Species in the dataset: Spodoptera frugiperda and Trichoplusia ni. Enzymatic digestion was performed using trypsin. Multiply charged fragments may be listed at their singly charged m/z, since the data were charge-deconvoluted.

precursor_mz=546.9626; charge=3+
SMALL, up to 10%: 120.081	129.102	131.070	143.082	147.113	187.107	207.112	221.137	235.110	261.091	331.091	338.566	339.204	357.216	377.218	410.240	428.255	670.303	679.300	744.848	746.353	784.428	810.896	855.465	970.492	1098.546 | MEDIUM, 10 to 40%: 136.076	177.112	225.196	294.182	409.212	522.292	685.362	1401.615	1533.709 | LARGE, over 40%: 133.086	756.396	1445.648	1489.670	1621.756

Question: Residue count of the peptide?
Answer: Peptide length = 16 residues.

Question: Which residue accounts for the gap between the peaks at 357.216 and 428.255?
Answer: The match is alanine (A): gap 71.039, residue mass 71.037.

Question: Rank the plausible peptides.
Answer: AALTALGADVAYIDFK
Probability correct: 99%

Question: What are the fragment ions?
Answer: 756.396 -> y6, 685.362 -> y5, 294.182 -> y2, 522.292 -> y4, 409.212 -> y3, 136.076 -> imm(Y), 855.465 -> y7, 784.428 -> b9, 970.492 -> y8, 1098.546 -> y10, 410.240 -> b5-H2O, 428.255 -> b5, 339.204 -> b4-H2O, 143.082 -> b2, 147.113 -> y1, 129.102 -> y1-H2O, 357.216 -> b4, 120.081 -> imm(F)

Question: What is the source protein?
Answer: La protein homolog (LOC113506909, A0A7E5WXI8, Trichoplusia ni), residues 263 to 278.

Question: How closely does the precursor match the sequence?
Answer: The expected m/z is 546.9628, making the error -0.3 ppm.

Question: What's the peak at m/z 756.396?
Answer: The identity of the m/z 756.396 peak is y6: the last 6 residues (AYIDFK), charge 1+.